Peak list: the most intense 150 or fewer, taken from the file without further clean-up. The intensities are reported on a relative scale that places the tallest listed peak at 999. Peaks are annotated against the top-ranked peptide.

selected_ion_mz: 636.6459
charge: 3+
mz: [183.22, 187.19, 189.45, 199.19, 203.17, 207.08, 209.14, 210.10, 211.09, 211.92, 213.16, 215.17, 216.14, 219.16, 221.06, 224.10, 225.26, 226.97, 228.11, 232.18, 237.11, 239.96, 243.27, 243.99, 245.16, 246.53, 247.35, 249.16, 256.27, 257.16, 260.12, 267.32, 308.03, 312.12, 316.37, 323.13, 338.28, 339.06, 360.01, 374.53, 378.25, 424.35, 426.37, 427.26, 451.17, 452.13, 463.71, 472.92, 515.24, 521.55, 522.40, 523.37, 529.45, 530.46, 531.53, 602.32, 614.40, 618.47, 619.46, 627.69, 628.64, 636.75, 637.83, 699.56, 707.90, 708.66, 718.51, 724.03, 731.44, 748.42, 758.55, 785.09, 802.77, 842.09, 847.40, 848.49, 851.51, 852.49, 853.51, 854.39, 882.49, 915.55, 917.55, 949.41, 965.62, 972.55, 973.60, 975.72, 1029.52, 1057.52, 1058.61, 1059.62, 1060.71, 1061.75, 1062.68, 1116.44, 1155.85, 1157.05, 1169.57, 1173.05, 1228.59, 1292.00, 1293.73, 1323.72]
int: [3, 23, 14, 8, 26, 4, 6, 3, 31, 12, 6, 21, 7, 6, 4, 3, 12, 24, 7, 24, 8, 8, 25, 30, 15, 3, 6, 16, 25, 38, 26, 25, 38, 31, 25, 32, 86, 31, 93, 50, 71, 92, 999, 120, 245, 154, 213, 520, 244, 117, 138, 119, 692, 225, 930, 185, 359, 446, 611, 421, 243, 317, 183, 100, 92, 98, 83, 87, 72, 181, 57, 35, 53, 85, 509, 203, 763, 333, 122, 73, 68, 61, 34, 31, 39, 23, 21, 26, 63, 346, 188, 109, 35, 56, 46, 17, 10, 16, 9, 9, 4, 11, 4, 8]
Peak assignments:
426.37,y7(2+)
531.53,y9(2+)
851.51,y7
529.45,b9(2+)
472.92,b8(2+)
847.40,b7
1057.52,b9
852.49,y7 iso1
515.24,b4-NH3
463.71,b8-H2O(2+)
848.49,b7 iso1
1058.61,b9 iso1
522.40,y9-H2O(2+)
360.01,b6(2+)
424.35,b7(2+)
707.90,b12(2+)
718.51,b6
1061.75,y9
1062.68,y9 iso1
First choice: RLM(+15.99)DGEEPLPM(+15.99)LPSYK, probability 90%
Modified residues: oxidation on M3 and oxidation on M11
Formula: C83H134N20O27S2
Calculated mass: 1906.9169 Da
Cleavages seen: 5 of 15
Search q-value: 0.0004
Source protein: DNA topoisomerase 2-alpha (TOP2A, P11388)
Protein positions: 878-893
Observed mass: 1906.916 Da
Residues whose order the peaks leave open: R1-E6, P10-L12, P13-K16

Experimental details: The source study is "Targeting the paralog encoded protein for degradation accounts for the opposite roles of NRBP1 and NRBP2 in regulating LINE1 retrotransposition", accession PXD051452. Origin (species): Homo sapiens. The sample: strain: MCF-7; material: cells; extract: immunoprecipitate, in-gel trypsin digest. Proteolytic enzyme: trypsin. Fragment masses are of low resolution, good to about 0.5 m/z.